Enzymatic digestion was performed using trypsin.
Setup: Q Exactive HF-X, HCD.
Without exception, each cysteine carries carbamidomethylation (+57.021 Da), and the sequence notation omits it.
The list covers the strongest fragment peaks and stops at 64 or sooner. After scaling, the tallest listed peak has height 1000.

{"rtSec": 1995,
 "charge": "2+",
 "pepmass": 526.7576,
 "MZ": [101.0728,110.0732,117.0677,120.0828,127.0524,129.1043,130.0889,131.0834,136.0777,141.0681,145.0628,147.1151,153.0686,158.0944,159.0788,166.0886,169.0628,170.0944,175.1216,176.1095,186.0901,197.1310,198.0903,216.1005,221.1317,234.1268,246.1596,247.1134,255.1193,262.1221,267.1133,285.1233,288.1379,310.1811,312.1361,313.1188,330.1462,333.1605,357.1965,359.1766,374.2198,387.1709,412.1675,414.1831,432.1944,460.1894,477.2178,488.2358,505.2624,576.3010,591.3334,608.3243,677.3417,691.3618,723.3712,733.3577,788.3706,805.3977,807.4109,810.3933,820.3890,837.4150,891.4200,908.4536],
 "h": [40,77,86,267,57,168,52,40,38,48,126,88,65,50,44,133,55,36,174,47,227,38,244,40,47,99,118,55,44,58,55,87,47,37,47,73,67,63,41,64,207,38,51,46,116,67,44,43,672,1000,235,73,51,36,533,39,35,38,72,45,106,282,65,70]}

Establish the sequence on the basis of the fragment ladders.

Converting the precursor at m/z 526.7576 (2+) to neutral mass gives 1051.501 Da.

From a start of water plus a proton (19.018), the y ions read from the C-terminal end:
y1 175.1216: +156.1038 = R
y2 246.1596: +71.0380 = A
y3 374.2198: +128.0602 = Q
y4 505.2624: +131.0426 = M
y5 576.3010: +71.0386 = A
y6 723.3712: +147.0702 = F
y7 837.4150: +114.0438 = N
y8 908.4536: +71.0386 = A
Whole peptide (MH+) minus the last y ion: 144.05 = a mass that would fit G + S

b ladder as read from the N-terminus, with a proton (1.007) as the base:
b2 145.0628: +144.0555 = a mass that would fit G + S
b3 216.1005: +71.0377 = A
b4 330.1462: +114.0457 = N
b5 477.2178: +147.0716 = F

Together the steps give (144.0555 Da)ANFAMQAR, with each open stretch written as its mass.

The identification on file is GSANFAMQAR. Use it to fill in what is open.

144.0555 Da is GS, whose residues add up to 144.053.
Total: 1051.487 Da calculated, 1051.501 Da from the precursor.

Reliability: very strong
Assigned peaks: 101.07 immonium Q, 117.07 a2, 120.08 immonium F, 127.05 b2-H2O, 131.08 int SA-CO, 141.07 int SA-H2O, 145.06 b2, 158.09 y1-NH3, 159.08 int SA, 175.12 y1, 186.09 int AN, 198.09 b3-H2O, 216.10 b3, 234.13 int NF-CO, 246.16 y2, 262.12 int NF, 312.14 b4-H2O, 313.12 b4-NH3, 330.15 b4, 333.16 int ANF, 357.20 y3-NH3, 374.22 y3, 460.19 b5-NH3, 477.22 b5, 488.24 y4-NH3, 505.26 y4, 576.30 y5, 723.37 y6, 820.39 y7-NH3, 837.42 y7, 891.42 y8-NH3, 908.45 y8